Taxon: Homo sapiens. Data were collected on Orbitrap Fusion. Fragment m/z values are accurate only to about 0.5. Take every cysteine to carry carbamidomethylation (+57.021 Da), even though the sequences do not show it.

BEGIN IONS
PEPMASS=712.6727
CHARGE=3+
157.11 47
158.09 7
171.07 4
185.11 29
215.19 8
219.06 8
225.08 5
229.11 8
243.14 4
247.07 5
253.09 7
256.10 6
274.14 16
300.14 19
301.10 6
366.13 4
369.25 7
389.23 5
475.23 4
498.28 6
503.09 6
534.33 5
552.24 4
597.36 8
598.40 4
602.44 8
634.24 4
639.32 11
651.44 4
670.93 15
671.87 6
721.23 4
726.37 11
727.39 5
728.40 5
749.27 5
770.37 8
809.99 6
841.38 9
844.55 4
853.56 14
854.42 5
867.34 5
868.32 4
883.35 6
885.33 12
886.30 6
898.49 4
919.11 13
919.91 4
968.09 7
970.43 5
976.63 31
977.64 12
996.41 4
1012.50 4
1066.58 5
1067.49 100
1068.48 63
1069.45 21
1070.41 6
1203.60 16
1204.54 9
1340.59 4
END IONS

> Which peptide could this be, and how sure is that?
- ALDMSYDHK[Label:13C(6)15N(2)]PEDEVELAR[Label:13C(6)15N(4)] (0.99)

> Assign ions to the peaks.
a2 157.11 | y1 or b2 185.11 | y2 256.10 | b3 300.14 | y3 369.25 | y4 498.28 | y5 597.36 | y5 isotope 598.40 | y10^2 602.44 | b11-H2O^2 639.32 | y11^2 670.93 | y6 726.37 | y6 isotope 727.39 | b13^2 770.37 | y13^2 809.99 | y7 841.38 | y14^2 853.56 | y15^2 919.11 | y8 970.43 | y16^2 or b17^2 976.63 | y9 1067.49 | y9 isotope 1068.48 | y10 1203.60 | y10 isotope 1204.54 | y11 1340.59

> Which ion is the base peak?
The peak at m/z 1067.49 is assigned to y9, which represents the last 9 residues (PEDEVELAR), charge 1+.

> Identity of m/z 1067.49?
At m/z 1067.49: y9, corresponding to the last 9 residues (PEDEVELAR), charge 1+.

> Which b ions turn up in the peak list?
b3 and b13.

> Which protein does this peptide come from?
Protein phosphatase 1G (PPM1G, O15355), residues 359 to 376.